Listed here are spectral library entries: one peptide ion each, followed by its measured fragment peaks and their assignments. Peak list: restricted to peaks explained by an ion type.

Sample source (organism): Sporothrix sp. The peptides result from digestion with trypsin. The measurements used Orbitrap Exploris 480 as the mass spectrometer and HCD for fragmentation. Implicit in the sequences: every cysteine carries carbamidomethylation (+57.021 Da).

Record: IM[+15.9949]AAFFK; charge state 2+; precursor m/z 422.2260
120.08 999 imm(F)
129.10 858 y1-H2O
130.09 409 y1-NH3
147.11 666 y1
197.13 395 b2-CH4SO
261.13 147 b2
276.17 165 y2-H2O
290.12 189 int(M[+15.9949]AA)
290.15 313 int(AAF)
294.18 497 y2
390.23 198 precursor-CH4SO^2
441.25 338 y3
512.29 220 y4
583.32 648 y5
666.36 549 y6-CH4SO
730.36 427 y6
Confidence: high